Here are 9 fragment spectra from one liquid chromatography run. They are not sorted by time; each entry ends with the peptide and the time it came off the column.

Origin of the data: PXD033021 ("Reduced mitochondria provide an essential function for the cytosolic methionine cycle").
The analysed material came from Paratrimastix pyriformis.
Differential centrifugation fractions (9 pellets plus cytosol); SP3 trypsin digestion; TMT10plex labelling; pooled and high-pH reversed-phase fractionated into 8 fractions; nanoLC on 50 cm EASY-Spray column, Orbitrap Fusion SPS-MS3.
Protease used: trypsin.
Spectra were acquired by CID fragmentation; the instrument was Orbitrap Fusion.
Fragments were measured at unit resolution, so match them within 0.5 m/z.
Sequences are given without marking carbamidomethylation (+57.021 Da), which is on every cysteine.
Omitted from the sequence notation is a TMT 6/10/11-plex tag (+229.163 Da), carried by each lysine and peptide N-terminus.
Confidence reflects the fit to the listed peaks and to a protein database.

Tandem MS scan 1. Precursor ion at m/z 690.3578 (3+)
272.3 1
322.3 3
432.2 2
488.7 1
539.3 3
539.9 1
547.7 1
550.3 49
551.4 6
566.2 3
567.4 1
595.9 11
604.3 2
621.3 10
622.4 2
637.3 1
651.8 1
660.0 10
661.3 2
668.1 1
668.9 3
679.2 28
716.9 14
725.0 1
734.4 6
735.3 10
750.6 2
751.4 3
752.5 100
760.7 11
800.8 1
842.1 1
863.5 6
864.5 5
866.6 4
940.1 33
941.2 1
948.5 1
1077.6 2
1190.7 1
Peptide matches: {"FMILPDMLQNAPM[Oxidation]FR": "85%"}
Ions assigned:
  322.3 y2
  539.3 b7(2+)
  566.2 y4
  567.4 y4+i
  595.9 b8(2+)
  621.3 b3
  622.4 b3+i
  660.0 b9(2+)
  716.9 b10(2+)
  751.4 y6
  752.5 b11(2+)
  1077.6 b7
tR = 172.2 min

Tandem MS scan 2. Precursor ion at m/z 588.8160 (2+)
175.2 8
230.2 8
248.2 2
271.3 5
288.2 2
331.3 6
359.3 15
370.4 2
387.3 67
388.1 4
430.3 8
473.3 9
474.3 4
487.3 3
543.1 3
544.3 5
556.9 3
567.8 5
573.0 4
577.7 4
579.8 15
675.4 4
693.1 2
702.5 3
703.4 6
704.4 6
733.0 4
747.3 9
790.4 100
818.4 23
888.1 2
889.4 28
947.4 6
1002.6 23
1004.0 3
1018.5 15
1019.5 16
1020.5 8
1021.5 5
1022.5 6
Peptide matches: {"EAGGMDVIR": "99%"}
Ions assigned:
  175.2 y1
  271.3 y2-17
  288.2 y2
  331.3 a1
  359.3 b1
  370.4 y3-17
  387.3 y3
  430.3 b2
  487.3 b3
  544.3 b4
  579.8 p-18(2+)
  675.4 b5
  747.3 y7
  790.4 b6
  818.4 y8
  889.4 b7
  1002.6 b8
tR = 68.5 min

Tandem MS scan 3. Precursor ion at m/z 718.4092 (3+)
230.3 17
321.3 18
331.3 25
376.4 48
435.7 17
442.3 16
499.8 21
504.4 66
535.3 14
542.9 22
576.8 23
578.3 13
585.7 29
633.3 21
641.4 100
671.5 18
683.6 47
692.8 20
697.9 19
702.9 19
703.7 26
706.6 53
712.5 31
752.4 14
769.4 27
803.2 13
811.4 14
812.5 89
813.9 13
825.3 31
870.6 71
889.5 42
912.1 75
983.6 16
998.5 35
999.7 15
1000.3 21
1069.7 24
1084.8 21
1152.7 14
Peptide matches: {"TPVGVEWATLTQHQK": "99%"}
Ions assigned:
  321.3 y3(2+)
  331.3 b1
  376.4 y1
  435.7 y5(2+)
  499.8 b7(2+)
  504.4 y2
  535.3 b8(2+)
  542.9 y7(2+)
  578.3 y8(2+)
  585.7 b9(2+)
  641.4 y3
  671.5 y9(2+)
  683.6 b5
  692.8 b11(2+)
  712.5 p-18(3+)
  769.4 y4
  812.5 b6
  813.9 y12(2+)
  825.3 b13(2+)
  870.6 y5
  889.5 b14(2+)
  912.1 y14(2+)
  983.6 y6
  998.5 b7
  999.7 b7+i
  1069.7 b8
  1084.8 y7
tR = 99.2 min

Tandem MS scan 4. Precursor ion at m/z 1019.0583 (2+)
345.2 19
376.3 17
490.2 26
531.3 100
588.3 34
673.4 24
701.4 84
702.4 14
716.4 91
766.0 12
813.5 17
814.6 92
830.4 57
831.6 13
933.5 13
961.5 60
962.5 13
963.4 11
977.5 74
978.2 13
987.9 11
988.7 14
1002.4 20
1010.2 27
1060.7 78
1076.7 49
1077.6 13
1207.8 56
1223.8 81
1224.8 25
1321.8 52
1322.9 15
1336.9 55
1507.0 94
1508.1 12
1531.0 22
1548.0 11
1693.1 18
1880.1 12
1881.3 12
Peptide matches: {"DADGIIFVFNPENK": "99%"}
Ions assigned:
  345.2 b1
  376.3 y1
  490.2 y2
  531.3 b3
  588.3 b4
  673.4 a5
  701.4 b5
  702.4 b5+i
  716.4 y4
  813.5 y5-17
  814.6 b6
  830.4 y5
  831.6 y5+i
  933.5 a7
  961.5 b7
  962.5 b7+i
  977.5 y6
  1010.2 p-18(2+)
  1060.7 b8
  1076.7 y7
  1077.6 y7+i
  1207.8 b9
  1223.8 y8
  1224.8 y8+i
  1321.8 b10
  1322.9 b10+i
  1336.9 y9
  1507.0 y11
  1508.1 y11+i
  1531.0 b12-17
  1548.0 b12
  1693.1 y13
tR = 140.9 min

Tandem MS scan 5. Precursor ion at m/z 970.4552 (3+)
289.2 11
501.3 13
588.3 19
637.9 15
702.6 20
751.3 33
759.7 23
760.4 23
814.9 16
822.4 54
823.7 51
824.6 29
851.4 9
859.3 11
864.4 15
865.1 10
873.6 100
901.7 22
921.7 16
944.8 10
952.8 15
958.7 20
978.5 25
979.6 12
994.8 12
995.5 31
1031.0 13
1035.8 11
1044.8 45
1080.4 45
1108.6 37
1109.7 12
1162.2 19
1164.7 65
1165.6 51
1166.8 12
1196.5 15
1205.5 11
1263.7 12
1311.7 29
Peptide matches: {"QCVQTFDGHTDQVWGVAYSPDGGR": "99%"}
Ions assigned:
  289.2 y3
  501.3 y5
  588.3 y6
  702.6 b10(2+)
  751.3 y7
  814.9 b12-18(2+)
  822.4 y8
  823.7 b12(2+)
  873.6 b13(2+)
  901.7 y17(2+)
  921.7 y9
  978.5 y10
  979.6 y10+i
  994.8 b15(2+)
  1035.8 b16-18(2+)
  1044.8 b16(2+)
  1080.4 b17(2+)
  1108.6 b7
  1109.7 b7+i
  1164.7 y11
  1205.5 b19(2+)
  1263.7 y12
tR = 100.9 min

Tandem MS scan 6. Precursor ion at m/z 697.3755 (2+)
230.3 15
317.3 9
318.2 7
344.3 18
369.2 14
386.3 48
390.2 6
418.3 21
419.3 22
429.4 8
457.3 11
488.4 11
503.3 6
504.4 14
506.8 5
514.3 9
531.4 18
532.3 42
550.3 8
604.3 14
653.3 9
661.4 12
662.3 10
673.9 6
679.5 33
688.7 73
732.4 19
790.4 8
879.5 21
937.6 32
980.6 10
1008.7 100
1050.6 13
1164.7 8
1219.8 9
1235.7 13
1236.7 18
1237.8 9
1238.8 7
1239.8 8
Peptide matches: {"NIFQFEPNR": "99%"}
Ions assigned:
  344.3 b1
  369.2 y3-17
  386.3 y3
  429.4 a2
  457.3 b2
  604.3 b3
  688.7 p-18(2+)
  732.4 b4
  790.4 y6
  879.5 b5
  937.6 y7
  980.6 a6
  1008.7 b6
  1050.6 y8
  1219.8 b8
tR = 102.3 min

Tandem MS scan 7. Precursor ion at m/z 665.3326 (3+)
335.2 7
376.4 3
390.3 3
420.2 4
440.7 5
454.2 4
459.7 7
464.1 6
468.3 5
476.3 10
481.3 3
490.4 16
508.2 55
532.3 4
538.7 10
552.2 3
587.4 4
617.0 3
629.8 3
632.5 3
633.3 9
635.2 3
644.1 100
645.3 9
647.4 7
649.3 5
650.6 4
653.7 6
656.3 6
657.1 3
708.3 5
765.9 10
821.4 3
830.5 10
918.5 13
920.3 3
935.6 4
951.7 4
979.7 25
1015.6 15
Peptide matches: {"RYTETVPPLEDECR": "99%"}
Ions assigned:
  335.2 y2
  390.3 b4(2+)
  440.7 b5(2+)
  459.7 y7(2+)
  464.1 y3
  490.4 b6(2+)
  508.2 y8(2+)
  532.3 b2-17
  538.7 b7(2+)
  587.4 b8(2+)
  633.3 b3-17
  644.1 b9(2+)
  708.3 y5
  765.9 b11(2+)
  821.4 y6
  830.5 b12(2+)
  918.5 y7
  979.7 b6
  1015.6 y8
tR = 70.9 min

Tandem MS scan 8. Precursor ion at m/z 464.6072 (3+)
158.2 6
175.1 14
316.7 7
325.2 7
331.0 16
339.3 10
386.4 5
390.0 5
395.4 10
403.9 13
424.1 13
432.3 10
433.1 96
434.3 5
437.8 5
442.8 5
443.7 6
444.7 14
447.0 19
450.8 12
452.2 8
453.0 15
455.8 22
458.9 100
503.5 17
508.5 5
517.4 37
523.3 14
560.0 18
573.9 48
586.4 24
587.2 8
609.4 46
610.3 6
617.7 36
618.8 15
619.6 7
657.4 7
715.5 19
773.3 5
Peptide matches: {"RPGHEGGLIAR": "99%"}
Ions assigned:
  158.2 y1-17
  175.1 y1
  339.3 b4(2+)
  386.4 b1
  403.9 b5(2+)
  432.3 b6(2+)
  458.9 p-18(3+)
  508.5 b8-18(2+)
  517.4 b8(2+)
  523.3 b3-17
  573.9 b9(2+)
  586.4 y6
  587.2 y6+i
  609.4 b10(2+)
  715.5 y7
tR = 35.4 min

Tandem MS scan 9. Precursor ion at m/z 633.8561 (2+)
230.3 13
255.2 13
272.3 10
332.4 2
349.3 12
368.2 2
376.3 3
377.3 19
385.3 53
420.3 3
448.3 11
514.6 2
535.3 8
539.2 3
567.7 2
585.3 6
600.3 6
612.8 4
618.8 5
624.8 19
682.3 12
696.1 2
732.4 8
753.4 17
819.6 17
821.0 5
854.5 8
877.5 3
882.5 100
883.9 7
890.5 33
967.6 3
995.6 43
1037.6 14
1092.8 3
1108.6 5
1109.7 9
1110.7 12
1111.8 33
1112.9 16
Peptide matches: {"FASFAEIPR": "99%"}
Ions assigned:
  255.2 y2-17
  272.3 y2
  349.3 a1
  368.2 y3-17
  377.3 b1
  385.3 y3
  420.3 a2
  448.3 b2
  535.3 b3
  585.3 y5
  624.8 p-18(2+)
  682.3 b4
  732.4 y6
  753.4 b5
  819.6 y7
  854.5 a6
  882.5 b6
  890.5 y8
  967.6 a7
  995.6 b7
  1092.8 b8
tR = 108.5 min